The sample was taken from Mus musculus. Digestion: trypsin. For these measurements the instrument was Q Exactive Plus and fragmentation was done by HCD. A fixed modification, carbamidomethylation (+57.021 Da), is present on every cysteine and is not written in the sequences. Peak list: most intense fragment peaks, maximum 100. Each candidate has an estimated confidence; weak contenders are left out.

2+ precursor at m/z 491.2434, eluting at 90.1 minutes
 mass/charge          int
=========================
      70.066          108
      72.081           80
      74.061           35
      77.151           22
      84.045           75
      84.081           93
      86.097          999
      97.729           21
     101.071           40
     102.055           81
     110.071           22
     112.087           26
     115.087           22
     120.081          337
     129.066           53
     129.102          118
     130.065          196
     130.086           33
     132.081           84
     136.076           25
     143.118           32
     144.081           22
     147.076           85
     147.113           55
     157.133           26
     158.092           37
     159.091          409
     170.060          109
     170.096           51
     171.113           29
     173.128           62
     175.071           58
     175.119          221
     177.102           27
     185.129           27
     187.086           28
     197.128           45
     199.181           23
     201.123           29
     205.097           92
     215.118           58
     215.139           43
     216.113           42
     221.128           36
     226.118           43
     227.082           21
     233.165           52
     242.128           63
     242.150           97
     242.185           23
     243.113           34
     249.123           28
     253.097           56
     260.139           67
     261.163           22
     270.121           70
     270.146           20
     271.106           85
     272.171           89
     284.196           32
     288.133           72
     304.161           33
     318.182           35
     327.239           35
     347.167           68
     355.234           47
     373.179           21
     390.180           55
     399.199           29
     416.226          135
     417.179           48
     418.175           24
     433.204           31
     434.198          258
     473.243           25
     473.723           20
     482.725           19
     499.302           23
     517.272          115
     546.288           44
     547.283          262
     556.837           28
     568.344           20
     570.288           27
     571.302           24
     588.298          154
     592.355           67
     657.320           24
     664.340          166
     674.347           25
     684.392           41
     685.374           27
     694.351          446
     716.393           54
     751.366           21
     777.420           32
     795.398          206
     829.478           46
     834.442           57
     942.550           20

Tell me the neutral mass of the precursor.
Result 980.472 Da; calc: (m/z − 1.00728) × 2.

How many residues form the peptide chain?
Residue count: 8.

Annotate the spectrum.
| m/z | ion |
|---|---|
| 74.061 | imm. T |
| 86.097 | imm. L/I |
| 112.087 | imm. R-NH3 |
| 120.081 | imm. F |
| 158.092 | y1-NH3 |
| 159.091 | imm. W |
| 173.128 | int LS-CO |
| 175.119 | y1 |
| 201.123 | int LS |
| 221.128 | int TF-CO |
| 249.123 | int TF |
| 260.139 | a2 |
| 270.121 | b2-H2O |
| 288.133 | b2 |
| 347.167 | y3 |
| 434.198 | y4 |
| 482.725 | prec-NH3++ |
| 547.283 | y5 |
| 694.351 | y6 |
| 795.398 | y7 |

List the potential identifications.
WTFLSGDR 0.99

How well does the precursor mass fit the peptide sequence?
The m/z calculates to 491.2431, so the error is +0.7 ppm.

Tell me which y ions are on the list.
y1, y3, y4, y5, y6 and y7.

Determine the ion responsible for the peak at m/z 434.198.
Ion: y4. m/z: 434.198. Corresponds to the last 4 residues (SGDR), charge 1+.